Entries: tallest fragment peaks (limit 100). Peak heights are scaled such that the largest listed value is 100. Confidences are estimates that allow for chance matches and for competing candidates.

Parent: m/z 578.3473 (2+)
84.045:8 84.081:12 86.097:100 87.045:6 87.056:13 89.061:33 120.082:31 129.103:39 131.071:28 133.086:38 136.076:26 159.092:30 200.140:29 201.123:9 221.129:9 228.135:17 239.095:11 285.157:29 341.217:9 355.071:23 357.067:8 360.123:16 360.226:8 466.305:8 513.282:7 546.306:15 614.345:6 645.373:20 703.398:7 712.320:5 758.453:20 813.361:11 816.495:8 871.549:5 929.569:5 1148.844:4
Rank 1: LGNLLVWNVK
How sure: very strong
Mods: none
Elemental formula: C55H90N14O13
Mass error: -1.0 ppm
Matched intensity: 47%
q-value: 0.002
Protein match: Eukaryotic translation initiation factor subunit eIF2A, putative (PF3D7_1019000, Q8IJL2)
Location: 118-127
Observed mass: 1154.680 Da
Order taken from the database: L1-N3, N8-K10
Annotation: 360.226 (y3), 546.306 (y4), 645.373 (y5), 758.453 (y6), 871.549 (y7), 285.157 (b3), 129.103 (y1-H2O), 341.217 (NLL internal), 513.282 (LVWN internal), 84.081 (imm(K-NH3)), 86.097 (imm(L/I)), 87.056 (imm(N)), 159.092 (imm(W))

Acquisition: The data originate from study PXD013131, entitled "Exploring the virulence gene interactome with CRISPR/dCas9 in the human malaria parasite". Organism(s): Plasmodium falciparum 3D7. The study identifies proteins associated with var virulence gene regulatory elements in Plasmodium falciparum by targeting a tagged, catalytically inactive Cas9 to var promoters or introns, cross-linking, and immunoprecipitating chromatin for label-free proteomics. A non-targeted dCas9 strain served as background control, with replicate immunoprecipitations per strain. Conditions of this sample: strain: 3D7. Protease for the digest: trypsin. Mass spectrometer: Q Exactive HF-X. Fragmentation method: HCD.